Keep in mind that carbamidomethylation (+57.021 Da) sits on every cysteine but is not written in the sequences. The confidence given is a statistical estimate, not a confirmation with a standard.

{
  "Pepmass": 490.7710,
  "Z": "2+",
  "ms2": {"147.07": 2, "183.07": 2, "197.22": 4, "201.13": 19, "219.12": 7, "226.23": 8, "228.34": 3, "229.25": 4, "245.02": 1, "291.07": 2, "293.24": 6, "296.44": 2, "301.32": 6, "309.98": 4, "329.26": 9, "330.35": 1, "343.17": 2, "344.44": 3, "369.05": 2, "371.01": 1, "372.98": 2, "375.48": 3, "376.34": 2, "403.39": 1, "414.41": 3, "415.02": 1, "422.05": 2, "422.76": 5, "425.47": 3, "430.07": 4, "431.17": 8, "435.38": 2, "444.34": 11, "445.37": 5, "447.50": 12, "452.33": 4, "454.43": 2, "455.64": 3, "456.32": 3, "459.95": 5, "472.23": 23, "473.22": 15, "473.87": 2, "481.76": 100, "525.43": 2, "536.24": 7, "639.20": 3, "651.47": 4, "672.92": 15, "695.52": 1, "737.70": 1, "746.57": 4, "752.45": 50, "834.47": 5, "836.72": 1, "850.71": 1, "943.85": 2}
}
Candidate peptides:
#1 DLTDYLIK - probable, 85%
#2 anything else - outside chance, 15%
Molecular formula: C45H73N9O15
Calculated mass: 979.5226 Da
Error: +4.9 ppm
Backbone bonds with an ion: 4 of 7
Protein: Actin (M408DRAFT_24700, A0A0C2XDR5)
Position in protein: 184-191
Species: Serendipita vermifera
Stretches of unproven order: D1-L2, Y5-I7
Fragment matches: 481.76 precursor-18^2, 752.45 y6, 201.13 a2, 536.24 y4, 834.47 b7, 651.47 y5, 229.25 b2, 147.07 y1

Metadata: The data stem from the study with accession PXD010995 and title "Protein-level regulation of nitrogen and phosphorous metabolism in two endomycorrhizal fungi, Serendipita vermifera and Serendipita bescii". The sample under study is from Serendipita vermifera MAFF 305830. The sample: method: 2D LC-MS/MS, LTQ Orbitrap. Protease for the digest: trypsin. The fragment scans are low resolution (about ±0.5 m/z).